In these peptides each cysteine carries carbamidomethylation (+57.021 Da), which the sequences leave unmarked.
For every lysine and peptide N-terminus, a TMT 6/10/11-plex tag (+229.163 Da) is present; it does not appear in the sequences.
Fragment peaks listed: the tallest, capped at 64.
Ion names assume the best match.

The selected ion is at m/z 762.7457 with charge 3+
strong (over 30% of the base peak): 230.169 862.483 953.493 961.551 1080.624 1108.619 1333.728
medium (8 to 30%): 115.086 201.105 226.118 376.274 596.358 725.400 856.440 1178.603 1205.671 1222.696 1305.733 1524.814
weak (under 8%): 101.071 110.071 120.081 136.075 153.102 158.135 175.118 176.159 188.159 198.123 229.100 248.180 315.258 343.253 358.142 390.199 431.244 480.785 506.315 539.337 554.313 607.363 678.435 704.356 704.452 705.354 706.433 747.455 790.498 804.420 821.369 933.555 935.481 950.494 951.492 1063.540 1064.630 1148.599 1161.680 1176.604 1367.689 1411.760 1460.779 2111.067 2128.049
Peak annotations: y1 376.274 | y2 539.337 | y3 596.358 | y4 725.400 | y5 856.440 | y6 953.493 | y8 1178.603 | b1 390.199 | b2 747.455 | b3 862.483 | b4 961.551 | b5 1108.619 | b6 1205.671 | b7 1333.728 | y6-H2O 935.481 | y7-H2O 1063.540 | y10-NH3++ 704.356 | a4 933.555 | a5 1080.624 | a7 1305.733 | internal PQ-CO 198.123 | internal PM-CO 201.105 | internal PQ 226.118 | internal PM 229.100 | internal PME 358.142 | imm. Q 101.071 | imm. F 120.081 | imm. Y 136.075 | tag ion 230.169
ID: CKDVFPQPMEGYK
ID confidence: confident
Mods: only the fixed ones
Backbone bonds with an ion: 12 of 12
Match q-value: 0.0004
From protein: Mitochondrial import receptor subunit TOM40 homolog (NEMVEDRAFT_v1g243212, A7S6J4)
Order taken from the database: none

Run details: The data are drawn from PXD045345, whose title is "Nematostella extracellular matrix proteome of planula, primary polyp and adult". The sample derives from Nematostella vectensis. The enzyme used for digestion was trypsin. Source instrument: Q Exactive.